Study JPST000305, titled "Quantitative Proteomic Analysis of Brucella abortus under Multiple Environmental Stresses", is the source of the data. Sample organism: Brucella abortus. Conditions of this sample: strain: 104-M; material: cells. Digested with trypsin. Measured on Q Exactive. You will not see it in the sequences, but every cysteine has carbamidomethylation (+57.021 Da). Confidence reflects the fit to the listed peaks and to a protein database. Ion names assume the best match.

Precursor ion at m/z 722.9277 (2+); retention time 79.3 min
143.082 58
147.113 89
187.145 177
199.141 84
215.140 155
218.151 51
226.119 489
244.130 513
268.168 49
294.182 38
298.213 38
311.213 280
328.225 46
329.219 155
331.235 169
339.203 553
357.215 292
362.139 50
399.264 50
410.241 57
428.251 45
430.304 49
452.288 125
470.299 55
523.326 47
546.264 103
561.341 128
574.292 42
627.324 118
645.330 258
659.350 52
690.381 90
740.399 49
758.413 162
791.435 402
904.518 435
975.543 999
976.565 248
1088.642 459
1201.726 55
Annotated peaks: y1 +K = 147.113, y2 +A = 218.151, y3 +L = 331.235, y4 +V = 430.304, y5 +M = 561.341, y6 +E = 690.381, y7 +T = 791.435, y8 +I = 904.518, y10 +IA = 1088.642, y11 +L = 1201.726, b2 +AA = 143.082, b3 +T = 244.130, b4 +L = 357.215, b5 +I = 470.299, b3-H2O = 226.119, b4-H2O = 339.203, b5-H2O = 452.288, b6-H2O = 523.326, a4 = 329.219, internal-TL-CO = 187.145, internal-TL = 215.140, internal-LIA = 298.213, internal-TLI = 328.225, internal-TEM = 362.139, internal-ATLI = 399.264
Top candidate: AATLIAITEMVLAK
Match probability: 99%
Mods: none; Elemental formula: C65H117N15O19S; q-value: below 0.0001; Protein: Hypothetical ATP-dependent protease La (BruAb2_0340, Q579B3); Protein positions: 210-223; Species: Brucella abortus; Observed mass: 1443.841 Da; Residues whose order the peaks leave open: none